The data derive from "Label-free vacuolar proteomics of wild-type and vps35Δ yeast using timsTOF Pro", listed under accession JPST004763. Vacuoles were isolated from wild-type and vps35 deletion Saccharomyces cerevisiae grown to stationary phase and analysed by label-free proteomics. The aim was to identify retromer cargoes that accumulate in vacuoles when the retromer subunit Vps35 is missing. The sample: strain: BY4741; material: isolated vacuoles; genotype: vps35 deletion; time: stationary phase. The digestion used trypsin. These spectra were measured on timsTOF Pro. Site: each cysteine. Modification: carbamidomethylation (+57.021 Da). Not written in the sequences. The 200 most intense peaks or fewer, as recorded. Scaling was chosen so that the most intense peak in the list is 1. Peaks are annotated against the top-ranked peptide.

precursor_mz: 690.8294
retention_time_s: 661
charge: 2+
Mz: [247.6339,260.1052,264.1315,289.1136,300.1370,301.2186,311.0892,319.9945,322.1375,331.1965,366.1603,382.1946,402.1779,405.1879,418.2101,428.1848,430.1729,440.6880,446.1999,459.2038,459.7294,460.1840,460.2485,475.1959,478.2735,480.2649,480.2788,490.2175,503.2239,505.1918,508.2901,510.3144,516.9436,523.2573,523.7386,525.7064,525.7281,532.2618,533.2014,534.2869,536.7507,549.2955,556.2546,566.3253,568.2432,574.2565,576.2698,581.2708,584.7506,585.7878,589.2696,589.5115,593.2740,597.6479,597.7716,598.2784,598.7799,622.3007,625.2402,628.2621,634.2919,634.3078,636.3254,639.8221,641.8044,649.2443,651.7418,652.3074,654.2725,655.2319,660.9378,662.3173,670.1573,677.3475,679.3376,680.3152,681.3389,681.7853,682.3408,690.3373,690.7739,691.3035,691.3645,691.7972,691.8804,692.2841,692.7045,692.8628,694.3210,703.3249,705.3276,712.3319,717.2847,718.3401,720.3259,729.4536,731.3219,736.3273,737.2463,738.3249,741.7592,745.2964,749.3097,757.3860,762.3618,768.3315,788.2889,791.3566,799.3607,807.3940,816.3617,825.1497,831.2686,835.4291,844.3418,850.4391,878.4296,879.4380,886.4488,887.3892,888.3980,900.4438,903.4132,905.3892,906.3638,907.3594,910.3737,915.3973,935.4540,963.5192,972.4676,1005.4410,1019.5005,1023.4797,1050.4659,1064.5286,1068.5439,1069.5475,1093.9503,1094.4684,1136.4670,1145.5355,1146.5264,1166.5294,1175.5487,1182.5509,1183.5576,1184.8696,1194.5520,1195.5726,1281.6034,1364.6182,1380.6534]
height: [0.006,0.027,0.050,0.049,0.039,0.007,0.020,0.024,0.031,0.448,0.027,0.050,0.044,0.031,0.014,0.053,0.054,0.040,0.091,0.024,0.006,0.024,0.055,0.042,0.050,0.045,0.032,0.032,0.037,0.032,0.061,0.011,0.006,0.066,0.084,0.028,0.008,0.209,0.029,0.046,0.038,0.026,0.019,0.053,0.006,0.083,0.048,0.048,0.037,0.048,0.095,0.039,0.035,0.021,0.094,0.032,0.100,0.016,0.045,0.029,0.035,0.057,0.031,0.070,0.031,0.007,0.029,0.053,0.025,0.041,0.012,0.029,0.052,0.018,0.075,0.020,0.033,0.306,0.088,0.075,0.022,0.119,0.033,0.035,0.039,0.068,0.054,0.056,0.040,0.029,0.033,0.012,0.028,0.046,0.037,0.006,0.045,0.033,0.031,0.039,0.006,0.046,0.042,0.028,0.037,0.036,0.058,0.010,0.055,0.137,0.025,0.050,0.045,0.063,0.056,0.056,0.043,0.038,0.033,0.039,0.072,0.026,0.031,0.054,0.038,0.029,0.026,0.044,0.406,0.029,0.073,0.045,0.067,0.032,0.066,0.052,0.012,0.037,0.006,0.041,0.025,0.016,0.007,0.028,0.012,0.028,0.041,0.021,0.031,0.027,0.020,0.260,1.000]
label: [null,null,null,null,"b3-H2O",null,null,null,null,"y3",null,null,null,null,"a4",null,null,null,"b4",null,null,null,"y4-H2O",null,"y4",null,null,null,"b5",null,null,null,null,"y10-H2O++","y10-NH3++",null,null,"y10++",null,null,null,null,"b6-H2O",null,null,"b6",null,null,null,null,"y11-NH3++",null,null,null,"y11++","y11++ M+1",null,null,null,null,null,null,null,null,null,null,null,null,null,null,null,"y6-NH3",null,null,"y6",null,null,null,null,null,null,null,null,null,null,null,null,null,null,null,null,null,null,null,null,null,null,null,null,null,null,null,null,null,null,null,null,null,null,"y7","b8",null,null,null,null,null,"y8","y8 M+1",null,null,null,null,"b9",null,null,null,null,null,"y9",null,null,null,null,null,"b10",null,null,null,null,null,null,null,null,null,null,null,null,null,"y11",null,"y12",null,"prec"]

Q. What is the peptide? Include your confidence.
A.
1. VSMQGAQNSFPSK: near certain, 99%

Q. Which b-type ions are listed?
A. b4, b5, b6, b8, b9 and b10.

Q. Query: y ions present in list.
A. y3, y4, y6, y7, y8, y9, y10, y11 and y12.

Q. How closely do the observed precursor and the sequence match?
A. Calculated m/z: 690.8325; error: -4.4 ppm.